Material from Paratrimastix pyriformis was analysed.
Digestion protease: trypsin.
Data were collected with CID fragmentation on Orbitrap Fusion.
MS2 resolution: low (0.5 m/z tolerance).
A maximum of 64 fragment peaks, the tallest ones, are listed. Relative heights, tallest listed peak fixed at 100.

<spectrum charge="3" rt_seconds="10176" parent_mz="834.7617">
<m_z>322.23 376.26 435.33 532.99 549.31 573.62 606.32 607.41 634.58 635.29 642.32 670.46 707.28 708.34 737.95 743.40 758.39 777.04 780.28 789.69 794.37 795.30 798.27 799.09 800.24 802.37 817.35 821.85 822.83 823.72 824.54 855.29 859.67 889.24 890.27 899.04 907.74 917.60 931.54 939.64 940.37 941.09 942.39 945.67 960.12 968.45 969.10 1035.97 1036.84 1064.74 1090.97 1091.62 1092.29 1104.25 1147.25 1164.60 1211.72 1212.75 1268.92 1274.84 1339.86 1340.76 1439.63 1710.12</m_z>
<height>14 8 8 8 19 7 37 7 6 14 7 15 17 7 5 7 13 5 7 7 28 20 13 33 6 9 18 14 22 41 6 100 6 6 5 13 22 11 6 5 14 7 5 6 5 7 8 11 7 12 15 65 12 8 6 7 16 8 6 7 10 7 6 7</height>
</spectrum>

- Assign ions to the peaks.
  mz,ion
322.23,y2 +FR
435.33,y3 +I
549.31,y4 +N
606.32,y5 +G
707.28,y6 +T
794.37,y7 +S
907.74,y8 +L
642.32,b4
802.37,b5 +C[Carbamidomethyl]
917.60,b6 +D
1064.74,b7 +F
1211.72,b8 +F
1339.86,b10 +GA
670.46,b10²⁺
798.27,b12²⁺ +QQ
855.29,b13²⁺ +L
1090.97,b18²⁺
1164.60,b19²⁺ +F
968.45,b16-H2O²⁺
607.41,y5 iso1
708.34,y6 iso1
1212.75,b8 iso1
1340.76,b10 iso1

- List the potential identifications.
  [TMT6plex]-IDAIC[Carbamidomethyl]DFFGAQQLSTGNIFR (confident, 99%)

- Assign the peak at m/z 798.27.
  The signal at m/z 798.27 corresponds to b12²⁺, namely the first 12 residues (IDAICDFFGAQQ), charge 2+.

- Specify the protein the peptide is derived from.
  Adenylate kinase (PAPYR_6951, A0ABQ8UE67), residues 23 to 42.

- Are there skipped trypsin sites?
  No.

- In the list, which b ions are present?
  b4, b5, b6, b7, b8, b10, b12, b13, b18 and b19.